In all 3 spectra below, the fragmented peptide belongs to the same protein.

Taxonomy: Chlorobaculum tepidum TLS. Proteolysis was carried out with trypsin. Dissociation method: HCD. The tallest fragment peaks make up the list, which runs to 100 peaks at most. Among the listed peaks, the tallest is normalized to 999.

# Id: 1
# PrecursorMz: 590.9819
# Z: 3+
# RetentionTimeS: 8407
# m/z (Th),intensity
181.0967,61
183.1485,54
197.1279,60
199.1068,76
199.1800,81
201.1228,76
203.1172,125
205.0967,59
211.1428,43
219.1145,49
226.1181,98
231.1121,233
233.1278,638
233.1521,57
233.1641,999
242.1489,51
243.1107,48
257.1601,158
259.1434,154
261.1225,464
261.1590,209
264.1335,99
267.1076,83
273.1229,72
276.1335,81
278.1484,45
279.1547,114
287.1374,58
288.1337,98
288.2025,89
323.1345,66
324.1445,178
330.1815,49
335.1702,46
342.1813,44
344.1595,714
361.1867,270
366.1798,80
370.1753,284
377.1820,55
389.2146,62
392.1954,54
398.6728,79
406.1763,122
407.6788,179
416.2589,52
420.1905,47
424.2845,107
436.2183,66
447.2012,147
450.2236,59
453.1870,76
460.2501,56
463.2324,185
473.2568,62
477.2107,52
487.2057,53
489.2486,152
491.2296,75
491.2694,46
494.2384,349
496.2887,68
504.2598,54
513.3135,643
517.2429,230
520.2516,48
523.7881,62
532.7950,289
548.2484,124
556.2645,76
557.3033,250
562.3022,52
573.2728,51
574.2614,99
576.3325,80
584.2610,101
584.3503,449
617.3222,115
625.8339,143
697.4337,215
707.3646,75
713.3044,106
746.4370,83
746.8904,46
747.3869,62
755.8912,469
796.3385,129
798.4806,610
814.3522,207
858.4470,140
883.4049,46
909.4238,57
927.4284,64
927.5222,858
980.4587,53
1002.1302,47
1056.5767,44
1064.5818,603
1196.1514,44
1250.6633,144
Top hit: FLPYWHETIAPQIR
Confidence: confident, 99%
Identified fragments: a2 = 233.1641; y8 = 927.5222; y4 = 513.3135; internal PY-CO = 233.1278; y7 = 798.4806; y9 = 1064.5818; y12++ = 755.8912; internal PY = 261.1225; y5 = 584.3503; y9++ = 532.7950; y6 = 697.4337; b2 = 261.1590; internal PYWHET = 814.3522; internal WH = 324.1445; y4++ = 257.1601; internal PYW = 447.2012; y10 = 1250.6633; y10++ = 625.8339; y10-NH3++ = 617.3222; internal PYWHE = 713.3044; internal PYWH = 584.2610; internal PQ = 226.1181; y2 = 288.2025; internal HE = 267.1076; internal WHE = 453.1870; y4-NH3 = 496.2887; y9-H2O++ = 523.7881; y12-H2O++ isotope = 747.3869; internal LP-CO = 183.1485; y12+++ = 504.2598; internal YWH = 487.2057; y3 = 416.2589; internal QI = 242.1489; y12-H2O++ = 746.8904; internal LP = 211.1428

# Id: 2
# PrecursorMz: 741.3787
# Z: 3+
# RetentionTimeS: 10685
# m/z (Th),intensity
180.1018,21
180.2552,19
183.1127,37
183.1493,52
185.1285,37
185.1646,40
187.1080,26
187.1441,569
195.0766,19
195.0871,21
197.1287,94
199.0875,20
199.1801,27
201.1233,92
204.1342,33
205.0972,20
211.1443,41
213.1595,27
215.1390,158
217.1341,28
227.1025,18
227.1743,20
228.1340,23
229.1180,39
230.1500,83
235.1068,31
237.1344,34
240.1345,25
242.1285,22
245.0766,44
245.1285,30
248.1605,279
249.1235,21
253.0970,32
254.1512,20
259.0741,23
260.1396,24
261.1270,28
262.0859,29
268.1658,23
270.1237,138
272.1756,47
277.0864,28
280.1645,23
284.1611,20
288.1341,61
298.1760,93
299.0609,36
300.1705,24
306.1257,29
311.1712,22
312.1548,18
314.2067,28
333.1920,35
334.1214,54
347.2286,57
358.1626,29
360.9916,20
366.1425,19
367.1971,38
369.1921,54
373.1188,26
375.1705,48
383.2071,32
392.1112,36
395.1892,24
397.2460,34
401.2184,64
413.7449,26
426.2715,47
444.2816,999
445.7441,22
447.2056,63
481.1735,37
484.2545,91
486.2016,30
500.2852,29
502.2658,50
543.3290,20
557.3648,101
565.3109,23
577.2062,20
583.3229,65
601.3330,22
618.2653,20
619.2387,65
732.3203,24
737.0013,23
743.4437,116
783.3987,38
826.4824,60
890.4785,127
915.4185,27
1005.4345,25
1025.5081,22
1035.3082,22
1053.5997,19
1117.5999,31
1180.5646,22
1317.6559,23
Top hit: TLWTVLDEM(+15.99)NLM(+15.99)WIPVTK
Confidence: confident, 99%
Identified fragments: y4 = 444.2816; a2 = 187.1441; y2 = 248.1605; b2 = 215.1390; internal WT-H2O = 270.1237; y7 = 890.4785; y6 = 743.4437; y5 = 557.3648; b2-H2O = 197.1287; internal PVT = 298.1760; internal TV = 201.1233; b4-H2O = 484.2545; y2-H2O = 230.1500; b5-H2O = 583.3229; b3 = 401.2184; internal LM(+15.99)W = 447.2056; internal WT = 288.1341; y7-CH4SO = 826.4824; y3 = 347.2286; internal M(+15.99)W = 334.1214; internal IP-CO = 183.1493; b4 = 502.2658; internal M(+15.99)NL = 375.1705; internal LW-CO = 272.1756; y4-H2O = 426.2715; internal DE = 245.0766; internal IP = 211.1443; internal VL-CO = 185.1646; internal LD = 229.1180; internal TV-H2O = 183.1127; internal DEM(+15.99) = 392.1112; b3-H2O = 383.2071; y9 = 1117.5999; internal LWTV = 500.2852; internal M(+15.99)N = 262.0859; internal M(+15.99)W-CO = 306.1257; internal LDE = 358.1626; internal LM(+15.99) = 261.1270; internal TVL = 314.2067; internal EM(+15.99) = 277.0864; internal VL = 213.1595; y7-CH4SO++ = 413.7449; internal WT-CO = 260.1396; internal LW = 300.1705; internal NL = 228.1340; internal PVT-H2O = 280.1645; internal EM(+15.99)-H2O = 259.0741; b5 = 601.3330; y7++ = 445.7441

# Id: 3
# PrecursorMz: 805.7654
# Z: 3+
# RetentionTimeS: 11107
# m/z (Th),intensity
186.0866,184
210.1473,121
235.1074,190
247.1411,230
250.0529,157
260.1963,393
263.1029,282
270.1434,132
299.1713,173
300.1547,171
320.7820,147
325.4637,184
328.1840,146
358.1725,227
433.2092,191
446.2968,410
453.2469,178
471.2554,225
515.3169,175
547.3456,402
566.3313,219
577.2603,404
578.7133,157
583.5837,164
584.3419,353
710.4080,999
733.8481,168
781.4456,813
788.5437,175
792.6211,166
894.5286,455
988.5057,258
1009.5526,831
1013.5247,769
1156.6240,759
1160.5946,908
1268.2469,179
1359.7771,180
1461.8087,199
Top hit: TAGQLLKDEGFVFDLAYTSVLK
Confidence: confident, 99%
Identified fragments: y6 = 710.4080; b11 = 1160.5946; y9 = 1009.5526; y7 = 781.4456; b10 = 1013.5247; y10 = 1156.6240; y8 = 894.5286; y4 = 446.2968; y5 = 547.3456; y2 = 260.1963; b6 = 584.3419; internal FD = 263.1029; b4 = 358.1725; b5 = 471.2554; b6-H2O = 566.3313; internal EGFV = 433.2092; internal AY = 235.1074; internal GQ = 186.0866; b5-H2O = 453.2469; internal GQL = 299.1713; internal DLA = 300.1547

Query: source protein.
2,3-bisphosphoglycerate-dependent phosphoglycerate mutase (gpmA, Q8KFC8).

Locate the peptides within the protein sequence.
TAGQLLKDEGFVFDLAYTSVLK (38-59), TLWTVLDEMNLMWIPVTK (64-81), FLPYWHETIAPQIR (159-172).

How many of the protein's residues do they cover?
54 of its 247 residues (22%).